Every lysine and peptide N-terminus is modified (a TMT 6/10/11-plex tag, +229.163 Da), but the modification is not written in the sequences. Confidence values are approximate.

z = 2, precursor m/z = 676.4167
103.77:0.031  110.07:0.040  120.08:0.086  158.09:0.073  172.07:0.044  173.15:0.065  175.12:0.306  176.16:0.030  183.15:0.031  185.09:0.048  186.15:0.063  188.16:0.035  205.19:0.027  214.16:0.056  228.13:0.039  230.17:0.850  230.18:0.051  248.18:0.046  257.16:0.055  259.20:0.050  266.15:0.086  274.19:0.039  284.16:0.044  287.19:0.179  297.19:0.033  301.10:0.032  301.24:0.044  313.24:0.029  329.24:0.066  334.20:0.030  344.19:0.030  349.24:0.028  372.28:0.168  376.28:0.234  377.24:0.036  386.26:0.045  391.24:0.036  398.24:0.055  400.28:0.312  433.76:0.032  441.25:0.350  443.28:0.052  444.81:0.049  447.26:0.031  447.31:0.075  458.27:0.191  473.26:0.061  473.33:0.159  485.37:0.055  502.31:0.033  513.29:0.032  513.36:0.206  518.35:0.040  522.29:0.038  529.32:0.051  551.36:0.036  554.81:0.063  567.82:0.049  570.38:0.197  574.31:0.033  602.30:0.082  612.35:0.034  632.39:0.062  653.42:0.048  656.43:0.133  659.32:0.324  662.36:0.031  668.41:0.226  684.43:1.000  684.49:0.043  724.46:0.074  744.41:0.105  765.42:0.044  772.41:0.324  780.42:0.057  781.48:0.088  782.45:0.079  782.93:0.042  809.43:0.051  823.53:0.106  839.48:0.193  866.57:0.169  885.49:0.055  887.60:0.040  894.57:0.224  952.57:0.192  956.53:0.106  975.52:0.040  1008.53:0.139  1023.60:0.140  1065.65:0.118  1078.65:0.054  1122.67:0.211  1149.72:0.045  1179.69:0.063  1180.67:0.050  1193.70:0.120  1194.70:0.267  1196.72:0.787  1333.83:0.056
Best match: GLLGNPLPSVR - 99%
Modifications: only the fixed ones; Theoretical neutral mass: 1350.8186 Da; Precursor error: +0.2 ppm; Matched intensity: 51%; Residues whose order the peaks leave open: P8-S9
Peak labels:
* 175.12 = y1
* 274.19 = y2
* 458.27 = y4
* 668.41 = y6
* 782.45 = y7
* 839.48 = y8
* 952.57 = y9
* 1065.65 = y10
* 287.19 = b1
* 400.28 = b2
* 513.36 = b3
* 570.38 = b4
* 684.43 = b5
* 781.48 = b6
* 894.57 = b7
* 1078.65 = b9
* 158.09 = y1-17
* 257.16 = y2-17
* 344.19 = y3-17
* 441.25 = y4-17
* 765.42 = y7-17
* 259.20 = a1
* 372.28 = a2
* 485.37 = a3
* 656.43 = a5
* 866.57 = a7
* 266.15 = int PSV-18
* 284.16 = int PSV
* 398.24 = int LLGN
* 230.17 = whole tag

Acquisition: The biological source of the sample is Canis lupus familiaris. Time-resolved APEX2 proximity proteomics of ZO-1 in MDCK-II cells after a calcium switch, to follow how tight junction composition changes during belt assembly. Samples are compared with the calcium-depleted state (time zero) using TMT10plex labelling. Recorded for this sample: strain: MDCK-II. The enzyme used for digestion was trypsin. The instrument used was Orbitrap Fusion Lumos.